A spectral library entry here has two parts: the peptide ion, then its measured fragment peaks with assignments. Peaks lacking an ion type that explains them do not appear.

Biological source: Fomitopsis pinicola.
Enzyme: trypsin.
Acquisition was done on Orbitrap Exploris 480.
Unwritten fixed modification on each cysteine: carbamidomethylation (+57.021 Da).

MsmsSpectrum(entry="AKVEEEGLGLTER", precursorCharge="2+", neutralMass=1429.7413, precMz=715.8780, moz=[175.119,200.139,281.194,299.207,575.315,745.418,874.467,1003.512,1132.559,1231.621], y=[44,57,16,29,28,35,42,46,100,79], annotation=["y1","b2","b3-H2O","b3","y5","y7","y8","y9","y10","y11"])
Match confidence: 99%

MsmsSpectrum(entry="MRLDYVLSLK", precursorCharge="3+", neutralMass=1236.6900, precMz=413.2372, moz=[129.102,130.087,136.075,147.112,201.122,260.197,271.123,347.228,460.314,516.260,559.379,679.321,778.387], y=[26,21,53,41,11,30,10,28,54,100,7,57,13], annotation=["y1-H2O","y1-NH3","Imm-Y","y1","b3 2+","y2","b2-NH3","y3","y4","b4","y5","b5","b6"])
Match confidence: 99%

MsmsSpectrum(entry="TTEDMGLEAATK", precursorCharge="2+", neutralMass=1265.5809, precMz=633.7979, moz=[129.102,130.086,147.113,175.105,185.092,203.103,231.099,248.161,314.135,346.126,390.234,447.176,519.275,689.384,820.428,935.448,1046.476,1064.497], y=[65,90,31,80,70,100,24,20,15,21,40,21,22,87,59,89,22,68], annotation=["y1-H2O","y1-NH3","y1","a2","b2-H2O","b2","TE internal","y2","b3-H2O","TED internal","y4","b4","y5","y7","y8","y9","y10-H2O","y10"])
Match confidence: 99%

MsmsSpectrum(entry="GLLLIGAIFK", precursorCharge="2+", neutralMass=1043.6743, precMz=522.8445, moz=[143.118,171.114,284.197,294.179,535.324,648.408], y=[93,61,85,44,62,100], annotation=["a2","b2","b3","y2","y5","y6"])
Match confidence: 99%

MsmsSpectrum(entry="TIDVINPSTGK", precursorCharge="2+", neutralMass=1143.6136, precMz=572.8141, moz=[129.102,147.113,187.109,187.144,200.140,201.124,204.135,212.104,215.103,215.139,228.134,229.120,305.182,328.188,330.166,392.214,401.240,429.236,442.231,471.258,489.267,586.278,603.308,716.392,815.459,912.484,913.465,930.487], y=[5,2,5,100,2,2,2,3,4,18,10,1,3,3,18,2,3,2,2,4,36,2,11,14,7,2,2,35], annotation=["y1-H2O","y1","y2-NH3","a2","IN-CO internal","ID-CO internal","y2","NP internal","DV internal","b2","IN internal","ID internal","y3","IDV internal","b3","y4","a4","b4","DVIN internal","y5-H2O","y5","y6-NH3","y6","y7","y8","y9-H2O","y9-NH3","y9"])
Match confidence: 99%

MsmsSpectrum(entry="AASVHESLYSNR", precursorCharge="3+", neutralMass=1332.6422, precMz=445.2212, moz=[136.076,143.081,175.119,306.156,324.168,376.193,395.204,453.206,494.233,503.240,539.257,596.293,631.811,652.339,682.313,739.372,850.408,868.416,1005.471], y=[72,54,35,16,30,61,10,12,14,100,61,18,17,23,10,93,11,100,32], annotation=["Imm-Y","b2","y1","SVH-H2O internal","SVH internal","y3","ASVH internal","SVHE internal","y8-H2O 2+","y8 2+","y4","y10 2+","y11 2+","y5","b7","y6","y7-H2O","y7","y8"])
Match confidence: 99%